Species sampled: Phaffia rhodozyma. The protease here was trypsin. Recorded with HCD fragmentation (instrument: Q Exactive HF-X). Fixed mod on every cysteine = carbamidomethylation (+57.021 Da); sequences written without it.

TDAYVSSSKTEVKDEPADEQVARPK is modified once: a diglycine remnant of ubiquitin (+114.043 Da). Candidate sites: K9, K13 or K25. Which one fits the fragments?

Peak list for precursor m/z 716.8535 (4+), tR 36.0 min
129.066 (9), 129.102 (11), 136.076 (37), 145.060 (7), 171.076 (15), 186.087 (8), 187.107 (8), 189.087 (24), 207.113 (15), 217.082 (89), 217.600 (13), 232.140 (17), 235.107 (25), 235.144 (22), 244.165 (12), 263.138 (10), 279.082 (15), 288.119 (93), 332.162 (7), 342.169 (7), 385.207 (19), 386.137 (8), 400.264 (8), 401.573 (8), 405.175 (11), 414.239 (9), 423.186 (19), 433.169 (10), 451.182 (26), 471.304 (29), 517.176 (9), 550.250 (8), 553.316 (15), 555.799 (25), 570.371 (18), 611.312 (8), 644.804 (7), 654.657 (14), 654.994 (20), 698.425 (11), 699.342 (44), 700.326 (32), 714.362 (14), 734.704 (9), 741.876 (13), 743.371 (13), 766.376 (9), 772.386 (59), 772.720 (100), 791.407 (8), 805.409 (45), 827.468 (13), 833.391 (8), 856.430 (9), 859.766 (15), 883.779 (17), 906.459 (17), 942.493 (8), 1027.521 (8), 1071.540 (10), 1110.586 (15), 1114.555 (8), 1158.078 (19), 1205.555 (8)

The site is K9: TDAYVSSSK[GG]TEVKDEPADEQVARPK. ion(s): y13^2 at 741.876, y14^2 at 791.407 and y16^2 at 906.459 | fits: K9 | does not fit: K13. The ions y4 at 471.304, y10^2 at 555.799 and y5 at 570.371 fit K9 and not K25.

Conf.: 99%
Peak assignments: y1-H2O at 129.102, immonium Y at 136.076, int(VS) at 187.107, a2 at 189.087, int(AY-CO) at 207.113, b2 at 217.082, int(AY) at 235.107, int(YV-CO) at 235.144, y2 at 244.165, int(YV) at 263.138, b3 at 288.119, y3 at 400.264, y7^2 at 414.239, a4 at 423.186, b4-H2O at 433.169, b4 at 451.182, y4 at 471.304, b5 at 550.250, y10^2 at 555.799, y5 at 570.371, y11-H2O^2 at 611.312, y6 at 698.425, y18^3 at 714.362, y13^2 at 741.876, y19^3 at 743.371, y20^3 at 772.386, y20^3 isotope at 772.720, y14^2 at 791.407, y21^3 at 805.409, y7 at 827.468, y22^3 at 859.766, y16^2 at 906.459, y8 at 942.493, y17^2 at 1027.521, y10 at 1110.586, y19^2 at 1114.555, y20^2 at 1158.078